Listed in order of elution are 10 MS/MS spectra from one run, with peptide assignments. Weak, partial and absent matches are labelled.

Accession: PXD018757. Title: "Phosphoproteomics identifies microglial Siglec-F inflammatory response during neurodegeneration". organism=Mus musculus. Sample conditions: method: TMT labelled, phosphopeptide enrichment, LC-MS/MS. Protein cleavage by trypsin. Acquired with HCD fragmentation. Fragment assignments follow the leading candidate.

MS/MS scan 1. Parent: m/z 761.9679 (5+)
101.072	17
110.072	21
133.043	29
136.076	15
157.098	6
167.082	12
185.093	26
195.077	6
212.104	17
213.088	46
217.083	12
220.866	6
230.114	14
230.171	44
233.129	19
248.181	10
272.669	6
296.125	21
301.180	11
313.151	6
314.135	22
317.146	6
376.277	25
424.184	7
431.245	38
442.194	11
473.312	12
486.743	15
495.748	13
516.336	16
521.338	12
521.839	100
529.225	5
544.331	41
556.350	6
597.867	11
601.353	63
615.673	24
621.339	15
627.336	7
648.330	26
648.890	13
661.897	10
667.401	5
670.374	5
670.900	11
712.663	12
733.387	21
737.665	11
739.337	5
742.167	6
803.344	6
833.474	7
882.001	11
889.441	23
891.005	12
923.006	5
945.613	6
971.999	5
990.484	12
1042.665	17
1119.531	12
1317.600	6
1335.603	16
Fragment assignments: y5++ = 521.839, b5 = 601.353, int DP = 213.088, cleaved tag = 230.171, b4 = 544.331, b3 = 431.245, imm C(cam) = 133.043, int SP = 185.093, y13+++ = 648.330, y1 = 376.277, b7 = 889.441, int TDP = 314.135, int TDP-H2O = 296.125, int QT-H2O = 212.104, y5 = 1042.665, imm Q = 101.072, a4 = 516.336, b11 = 1335.603, imm Y = 136.076, int QT = 230.114, int SP-H2O = 167.082, y4++ = 473.312, b9 = 1119.531, int TD = 217.083, b8 = 990.484, y9-H3PO4++ = 670.900, int PDTQ = 442.194, int TQS = 317.146, int QSP = 313.151, y6-H3PO4++ = 556.350, y4 = 945.613, b11-H2O = 1317.600, int SP-CO = 157.098, y13-H3PO4++ = 923.006, y13++ = 971.999, int PPK[TMT6plex]D = 667.401, int PDTQS = 529.225
Top candidate: [TMT6plex]-GGSLGC[Carbamidomethyl]QTETDPDTQSPPYM[Oxidation]GATS[Phospho]PPK[TMT6plex]DK[TMT6plex]
Conf.: 0.85
Other candidates: none
Modified residues: a TMT 6/10/11-plex tag on the N-terminus, carbamidomethylation on C6, oxidation on M20, phosphorylation on S24, a TMT 6/10/11-plex tag on K27 and a TMT 6/10/11-plex tag on K29
Matched intensity: 71%

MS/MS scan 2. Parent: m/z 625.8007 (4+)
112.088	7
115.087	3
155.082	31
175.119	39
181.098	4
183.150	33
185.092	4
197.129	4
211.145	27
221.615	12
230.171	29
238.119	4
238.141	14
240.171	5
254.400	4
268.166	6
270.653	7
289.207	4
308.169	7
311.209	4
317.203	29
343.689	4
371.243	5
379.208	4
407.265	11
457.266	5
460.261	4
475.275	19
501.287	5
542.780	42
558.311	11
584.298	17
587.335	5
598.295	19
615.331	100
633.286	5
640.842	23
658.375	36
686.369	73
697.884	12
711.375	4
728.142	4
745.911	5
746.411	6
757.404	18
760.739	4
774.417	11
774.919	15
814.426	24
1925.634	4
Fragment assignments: b5 = 615.331, b6 = 686.369, y10-H3PO4++ = 542.780, y1 = 175.119, a6 = 658.375, int PL-CO = 183.150, int GP = 155.082, cleaved tag = 230.171, b1 = 317.203, int PL = 211.145, b8 = 814.426, y4 = 475.275, b7 = 757.404, y4++ = 238.141, b4 = 558.311, imm R-NH3 = 112.088, int GPL = 268.166, a5 = 587.335, y11-H3PO4++ = 633.286, b3 = 501.287, y4-H2O = 457.266, a1 = 289.207, int PS = 185.092
Top candidate: [TMT6plex]-SPSGGAAGPLLT[Phospho]PSQS[Phospho]LDGSRR
Conf.: 0.50
Other candidates: [TMT6plex]-SPSGGAAGPLLT[Phospho]PS[Phospho]QSLDGSRR - 0.50
The fragments leave the site open.

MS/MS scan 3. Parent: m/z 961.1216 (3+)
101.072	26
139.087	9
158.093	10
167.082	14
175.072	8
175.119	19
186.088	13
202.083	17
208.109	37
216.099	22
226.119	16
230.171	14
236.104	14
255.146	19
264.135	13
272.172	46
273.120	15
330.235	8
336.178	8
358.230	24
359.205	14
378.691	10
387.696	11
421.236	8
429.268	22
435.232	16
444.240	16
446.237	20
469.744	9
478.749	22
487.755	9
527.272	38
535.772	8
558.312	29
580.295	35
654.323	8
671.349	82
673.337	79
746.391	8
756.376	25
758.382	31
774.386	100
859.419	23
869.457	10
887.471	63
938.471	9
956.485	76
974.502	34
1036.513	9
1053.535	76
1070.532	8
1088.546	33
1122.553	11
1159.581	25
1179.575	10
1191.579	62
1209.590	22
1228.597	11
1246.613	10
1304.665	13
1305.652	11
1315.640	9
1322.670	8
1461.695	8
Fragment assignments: b5 = 774.386, y6 = 671.349, b4 = 673.337, y9 = 956.485, y10 = 1053.535, b6 = 887.471, y2 = 272.172, y10++ = 527.272, b7 = 974.502, b8 = 1088.546, y7 = 758.382, b3 = 558.312, imm Q = 101.072, b9 = 1159.581, b5-H2O = 756.376, b1 = 358.230, y12-H3PO4 = 1209.590, b2 = 429.268, int SQ = 216.099, y9++ = 478.749, y4 = 446.237, y2-NH3 = 255.146, y1 = 175.119, int SN = 202.083, int PQ = 226.119, int SNA = 273.120, cleaved tag = 230.171, y3 = 359.205, int NA = 186.088, y11-H3PO4 = 1122.553, b10-H2O = 1228.597, b10 = 1246.613, y1-NH3 = 158.093, b6-H2O = 869.457, y10-NH3 = 1036.513, b11-H2O = 1315.640, y9-H2O++ = 469.744, y9-H2O = 938.471, b8-H2O = 1070.532, b12 = 1461.695, a1 = 330.235, y13-H3PO4 = 1322.670, a5 = 746.391, y6-NH3 = 654.323, y6++ = 336.178, int SS = 175.072
Top candidate: [TMT6plex]-QAEDTISNASSQLSS[Phospho]PPTSPQSSPR
Conf.: 0.95
Other candidates: [TMT6plex]-QAEDTISNASSQLS[Phospho]SPPTSPQSSPR - 0.05
The fragments leave the site open.
Modified residues: a TMT 6/10/11-plex tag on the N-terminus and phosphorylation on S15
Matched intensity: 79%

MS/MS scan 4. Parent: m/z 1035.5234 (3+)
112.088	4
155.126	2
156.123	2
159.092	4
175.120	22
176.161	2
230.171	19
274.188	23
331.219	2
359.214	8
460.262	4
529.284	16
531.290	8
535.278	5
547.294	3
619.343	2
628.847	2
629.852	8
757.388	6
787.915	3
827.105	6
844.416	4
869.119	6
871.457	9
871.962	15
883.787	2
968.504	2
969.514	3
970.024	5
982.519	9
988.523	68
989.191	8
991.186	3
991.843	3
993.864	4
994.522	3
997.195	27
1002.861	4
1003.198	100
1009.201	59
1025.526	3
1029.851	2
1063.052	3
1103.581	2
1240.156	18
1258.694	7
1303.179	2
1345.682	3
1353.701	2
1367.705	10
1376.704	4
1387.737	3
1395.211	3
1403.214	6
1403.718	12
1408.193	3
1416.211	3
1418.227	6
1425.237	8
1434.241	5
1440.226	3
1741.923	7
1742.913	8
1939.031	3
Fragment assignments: y2 = 274.188, y1 = 175.120, cleaved tag = 230.171, b3-H2O = 529.284, y13++ isotope = 871.962, y13++ = 871.457, y4 = 531.290, y9++ = 629.852, b1 = 359.214, y13 isotope = 1742.913, y9 = 1258.694, y13 = 1741.923, y6 = 757.388, y15++ isotope = 970.024, b8-H3PO4++ = 535.278, y7 = 844.416, imm W = 159.092, b2 = 460.262, imm R-NH3 = 112.088, parent-H3PO4+++ = 1002.861, y10 = 1387.737, y15++ = 969.514, y16-NH3++ = 1025.526, b3 = 547.294, a1 = 331.219, parent-NH3+++ = 1029.851
Top candidate: [TMT6plex]-ETSPT[Phospho]RGEPVPAWEGK[TMT6plex]SPEQEVR
Conf.: 0.75
Other candidates: [TMT6plex]-ETS[Phospho]PTRGEPVPAWEGK[TMT6plex]SPEQEVR - 0.25
The fragments leave the site open.

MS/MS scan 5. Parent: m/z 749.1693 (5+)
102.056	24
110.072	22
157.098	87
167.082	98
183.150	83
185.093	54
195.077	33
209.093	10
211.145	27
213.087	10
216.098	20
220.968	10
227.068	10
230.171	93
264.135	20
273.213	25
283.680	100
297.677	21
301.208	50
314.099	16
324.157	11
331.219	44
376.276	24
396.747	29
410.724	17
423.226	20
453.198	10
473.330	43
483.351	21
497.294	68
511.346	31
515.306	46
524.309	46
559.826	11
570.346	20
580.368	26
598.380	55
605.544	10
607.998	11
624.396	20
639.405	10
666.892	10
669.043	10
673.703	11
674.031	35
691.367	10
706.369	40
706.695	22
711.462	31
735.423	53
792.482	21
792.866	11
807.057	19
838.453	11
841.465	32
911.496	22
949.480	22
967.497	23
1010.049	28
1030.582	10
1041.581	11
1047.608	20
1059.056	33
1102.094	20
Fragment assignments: cleaved tag = 230.171, b3-H2O = 497.294, y14++ = 735.423, b3 = 515.306, y10++ = 524.309, b1 = 331.219, y20+++ = 706.369, y7++ = 396.747, y20-H3PO4++ = 1010.049, imm E = 102.056, b7 = 967.497, b7-H2O = 949.480, imm H = 110.072, y7 = 792.482, y10 = 1047.608, y22-H3PO4++ = 1102.094, y5 = 624.396, y11++ = 559.826, int PPE = 324.157, b6 = 838.453, y10-NH3 = 1030.582, int PPEE = 453.198, y13++ = 666.892
Top candidate: [TMT6plex]-TPSPPEEPS[Phospho]PLPSPTAS[Phospho]PNHTLAPASPAPVRPR
Conf.: 0.55
Other candidates: [TMT6plex]-TPSPPEEPS[Phospho]PLPS[Phospho]PTASPNHTLAPASPAPVRPR - 0.10; [TMT6plex]-TPSPPEEPSPLPS[Phospho]PTAS[Phospho]PNHTLAPASPAPVRPR - 0.10; [TMT6plex]-TPSPPEEPS[Phospho]PLPSPT[Phospho]ASPNHTLAPASPAPVRPR - 0.10
The fragments leave the site open.

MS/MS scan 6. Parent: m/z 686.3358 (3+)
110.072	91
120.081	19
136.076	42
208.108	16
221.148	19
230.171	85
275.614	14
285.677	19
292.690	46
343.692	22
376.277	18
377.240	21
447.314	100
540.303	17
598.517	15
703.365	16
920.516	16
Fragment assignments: y2 = 447.314, imm H = 110.072, cleaved tag = 230.171, y3++ = 292.690, imm Y = 136.076, b1 = 377.240, imm F = 120.081, y1 = 376.277, b2 = 540.303, b3 = 703.365
Top candidate: [TMT6plex]-FYYSSGSSS[Phospho]PTHAK[TMT6plex]
Conf.: 0.25
Other candidates: [TMT6plex]-FYYSS[Phospho]GSSSPTHAK[TMT6plex] - 0.15; [TMT6plex]-FYYSSGS[Phospho]SSPTHAK[TMT6plex] - 0.15; [TMT6plex]-FYYSSGSS[Phospho]SPTHAK[TMT6plex] - 0.15
The fragments leave the site open.

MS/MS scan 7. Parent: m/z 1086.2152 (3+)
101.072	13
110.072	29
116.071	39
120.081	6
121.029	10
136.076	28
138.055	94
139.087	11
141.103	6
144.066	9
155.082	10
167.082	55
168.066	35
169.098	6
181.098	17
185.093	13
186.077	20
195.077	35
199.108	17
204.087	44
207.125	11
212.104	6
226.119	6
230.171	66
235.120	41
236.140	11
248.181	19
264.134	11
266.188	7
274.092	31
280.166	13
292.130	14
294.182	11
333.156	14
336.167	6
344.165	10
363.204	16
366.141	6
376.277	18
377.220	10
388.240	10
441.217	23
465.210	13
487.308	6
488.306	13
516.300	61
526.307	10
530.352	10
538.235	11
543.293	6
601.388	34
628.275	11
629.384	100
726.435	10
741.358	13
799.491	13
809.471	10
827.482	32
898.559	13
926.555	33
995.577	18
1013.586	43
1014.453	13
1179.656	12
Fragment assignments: b4 = 629.384, cleaved tag = 230.171, b3 = 516.300, b8 = 1013.586, y1 = 116.071, a4 = 601.388, b7 = 926.555, b6 = 827.482, imm H = 110.072, imm Y = 136.076, int PPVM[Oxidation] = 441.217, b8-H2O = 995.577, a6 = 799.491, a7 = 898.559, y2-H2O = 185.093, int PHTEYI = 741.358, y9-H2O = 1014.453, int PHTE = 465.210, a3 = 488.306, imm Q = 101.072, b10-H3PO4 = 1179.656, int PHTEY = 628.275, int PPV = 294.182, b6-H2O = 809.471, b2 = 388.240, b5 = 726.435, int PVM[Oxidation] = 344.165, int PHT = 336.167
Top candidate: [TMT6plex]-GTQLPTVSPS[Phospho]PPVM[Oxidation]IPTVPHTEYIEGSP
Conf.: 0.80
Other candidates: none

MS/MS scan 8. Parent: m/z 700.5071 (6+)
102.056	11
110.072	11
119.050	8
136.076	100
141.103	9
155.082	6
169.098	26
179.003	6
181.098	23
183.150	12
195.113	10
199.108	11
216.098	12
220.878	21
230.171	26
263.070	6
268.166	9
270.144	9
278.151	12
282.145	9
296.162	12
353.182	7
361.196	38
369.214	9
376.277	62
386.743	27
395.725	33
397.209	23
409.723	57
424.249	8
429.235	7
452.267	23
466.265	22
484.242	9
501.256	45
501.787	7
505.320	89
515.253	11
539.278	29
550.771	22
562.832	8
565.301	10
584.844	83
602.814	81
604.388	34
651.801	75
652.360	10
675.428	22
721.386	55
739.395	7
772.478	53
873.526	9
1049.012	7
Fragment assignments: imm Y = 136.076, y2 = 505.320, y9++ = 584.844, b10-H3PO4++ = 602.814, b10++ = 651.801, y1 = 376.277, b6-H3PO4++ = 409.723, b5-H3PO4 = 721.386, y5 = 772.478, b5-H3PO4++ = 361.196, y3 = 604.388, b3 = 539.278, y5++ = 386.743, int PA = 169.098, cleaved tag = 230.171, int PT-H2O = 181.098, int PPTT = 397.209, b7-H3PO4++ = 466.265, b8++ = 550.771, y4 = 675.428, int PPT = 296.162, int PPT-H2O = 278.151, int TN = 216.098, b7++ = 515.253, int PT = 199.108, imm E = 102.056, imm H = 110.072, int PP = 195.113, b4 = 652.360, int PPTTPA = 565.301, b3++ = 270.144, int PA-CO = 141.103, int PLASD = 484.242, int PAV = 268.166, int PLAS = 369.214, y6 = 873.526, b2 = 424.249, b8-H3PO4++ = 501.787, int SDIL = 429.235, int M[Oxidation]D = 263.070
Top candidate: [TMT6plex]-GHDLS[Phospho]PLASDILTNTSGSM[Oxidation]DEGDDYLPPTTPAVEK[TMT6plex]
Conf.: 0.90
Other candidates: none
Modified residues: a TMT 6/10/11-plex tag on the N-terminus, phosphorylation on S5, oxidation on M19 and a TMT 6/10/11-plex tag on K35
Matched intensity: 85%
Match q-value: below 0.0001

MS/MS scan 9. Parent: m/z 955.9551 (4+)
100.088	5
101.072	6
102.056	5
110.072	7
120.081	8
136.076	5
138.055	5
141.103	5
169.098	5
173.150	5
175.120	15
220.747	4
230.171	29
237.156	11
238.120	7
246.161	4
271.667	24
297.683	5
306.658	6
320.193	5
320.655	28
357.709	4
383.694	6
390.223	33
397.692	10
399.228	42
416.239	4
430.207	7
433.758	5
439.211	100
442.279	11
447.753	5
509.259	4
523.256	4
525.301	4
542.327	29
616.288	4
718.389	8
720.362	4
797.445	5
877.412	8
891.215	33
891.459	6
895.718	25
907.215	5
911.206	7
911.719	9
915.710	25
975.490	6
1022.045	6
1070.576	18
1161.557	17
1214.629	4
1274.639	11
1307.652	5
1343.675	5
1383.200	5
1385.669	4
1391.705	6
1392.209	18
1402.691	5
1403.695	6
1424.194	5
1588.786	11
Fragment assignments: b6-H3PO4++ = 439.211, b3-H3PO4 = 542.327, cleaved tag = 230.171, b3++ = 320.655, b3-H3PO4++ = 271.667, y10-CH4SO = 1161.557, y1 = 175.120, b2++ = 237.156, y13-CH4SO = 1588.786, y11-CH4SO = 1274.639, y4-CH4SO = 442.279, b5++ = 397.692, b6-H3PO4 = 877.412, imm F = 120.081, y6-CH4SO = 718.389, imm Q = 101.072, y8-CH4SO = 975.490, y12-CH4SO isotope = 1403.695, y12-CH4SO = 1402.691, b4-H3PO4++ = 320.193, imm E = 102.056, b8-H3PO4++ = 523.256, b10-H3PO4++ = 616.288
Top candidate: [TMT6plex]-SRS[Phospho]PGT[Phospho]PAGEGSGSPPK[TMT6plex]WQIGEQEFEALM[Oxidation]R
Conf.: 0.60
Other candidates: [TMT6plex]-SRS[Phospho]PGTPAGEGSGS[Phospho]PPK[TMT6plex]WQIGEQEFEALM[Oxidation]R - 0.15; [TMT6plex]-S[Phospho]RSPGT[Phospho]PAGEGSGSPPK[TMT6plex]WQIGEQEFEALM[Oxidation]R - 0.05
The fragments leave the site open.

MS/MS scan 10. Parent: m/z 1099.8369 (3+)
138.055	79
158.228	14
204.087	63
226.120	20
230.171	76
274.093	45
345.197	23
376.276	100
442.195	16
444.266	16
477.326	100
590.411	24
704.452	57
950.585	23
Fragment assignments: y2 = 477.326, y1 = 376.276, cleaved tag = 230.171, y4 = 704.452, y3 = 590.411, b1 = 345.197, y6 = 950.585, int PSQE = 442.195, b2 = 444.266
Top candidate: [TMT6plex]-DVM[Oxidation]SDETNNEETES[Phospho]PSQEFVNITK[TMT6plex]
Conf.: 0.40
Other candidates: [TMT6plex]-DVM[Oxidation]S[Phospho]DETNNEETESPSQEFVNITK[TMT6plex] - 0.25; [TMT6plex]-DVM[Oxidation]SDET[Phospho]NNEETESPSQEFVNITK[TMT6plex] - 0.10; [TMT6plex]-DVM[Oxidation]SDETNNEETESPS[Phospho]QEFVNITK[TMT6plex] - 0.10
The fragments leave the site open.